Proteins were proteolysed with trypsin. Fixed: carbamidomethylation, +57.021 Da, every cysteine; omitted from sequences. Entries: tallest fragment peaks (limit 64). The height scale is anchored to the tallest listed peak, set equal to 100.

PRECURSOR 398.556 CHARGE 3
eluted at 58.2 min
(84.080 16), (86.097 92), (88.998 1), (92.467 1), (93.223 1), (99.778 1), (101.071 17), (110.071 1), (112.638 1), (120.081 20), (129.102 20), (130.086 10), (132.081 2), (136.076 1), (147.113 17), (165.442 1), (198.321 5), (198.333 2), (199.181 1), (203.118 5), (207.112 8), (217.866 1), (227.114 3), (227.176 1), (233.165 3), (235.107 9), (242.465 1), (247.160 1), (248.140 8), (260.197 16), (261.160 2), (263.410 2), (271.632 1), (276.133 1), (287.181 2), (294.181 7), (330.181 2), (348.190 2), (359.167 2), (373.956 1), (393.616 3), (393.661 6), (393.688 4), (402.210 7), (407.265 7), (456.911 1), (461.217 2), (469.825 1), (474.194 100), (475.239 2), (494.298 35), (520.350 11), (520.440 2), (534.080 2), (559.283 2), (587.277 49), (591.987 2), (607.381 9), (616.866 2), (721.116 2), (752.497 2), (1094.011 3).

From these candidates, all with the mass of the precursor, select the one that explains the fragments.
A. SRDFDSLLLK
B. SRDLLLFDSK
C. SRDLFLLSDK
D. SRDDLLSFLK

D

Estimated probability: 0.99
Peaks accounted for:
Imm-K-NH3 84.080
Imm-L/I 86.097
Imm-F 120.081
y1-H2O 129.102
y1-NH3 130.086
y1 147.113
int(LL-CO) 199.181
int(SF-CO) 207.112
b2-NH3 227.114
int(LL) 227.176
int(FL-CO) 233.165
int(SF) 235.107
y2 260.197
int(FL) 261.160
int(LSF-H2O) 330.181
int(LSF) 348.190
b3 359.167
y3 407.265
b4 474.194
y4 494.298
a5 559.283
b5 587.277
y5 607.381